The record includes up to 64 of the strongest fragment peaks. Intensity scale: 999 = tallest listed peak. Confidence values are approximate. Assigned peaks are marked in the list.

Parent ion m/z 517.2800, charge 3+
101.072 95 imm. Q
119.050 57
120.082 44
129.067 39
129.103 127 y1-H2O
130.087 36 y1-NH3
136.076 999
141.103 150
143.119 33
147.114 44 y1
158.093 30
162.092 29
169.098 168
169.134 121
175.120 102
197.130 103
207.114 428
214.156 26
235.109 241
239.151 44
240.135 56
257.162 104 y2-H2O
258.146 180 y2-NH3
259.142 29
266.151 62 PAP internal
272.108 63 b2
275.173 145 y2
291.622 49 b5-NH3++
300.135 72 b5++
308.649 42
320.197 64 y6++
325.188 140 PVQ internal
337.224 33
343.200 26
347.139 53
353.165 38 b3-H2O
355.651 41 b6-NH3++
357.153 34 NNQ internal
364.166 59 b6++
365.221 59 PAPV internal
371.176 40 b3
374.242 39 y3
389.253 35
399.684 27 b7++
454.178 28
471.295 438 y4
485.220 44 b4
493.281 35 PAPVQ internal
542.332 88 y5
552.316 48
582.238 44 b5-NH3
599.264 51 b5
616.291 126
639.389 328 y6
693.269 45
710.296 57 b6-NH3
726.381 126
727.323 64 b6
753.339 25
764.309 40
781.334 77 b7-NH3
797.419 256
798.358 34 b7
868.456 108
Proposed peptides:
1) C[Pyro-carbamidomethyl]KVNNQALPAPVQK (75%)
2) something else (25%)
Precursor neutral mass: 1548.818 Da

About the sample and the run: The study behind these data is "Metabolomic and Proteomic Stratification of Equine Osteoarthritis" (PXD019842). The sample was taken from Equus caballus. Conditions of this sample: material: synovial fluid; extract: native (no depletion). Peptides were generated by digestion with trypsin. The instrument was Q Exactive.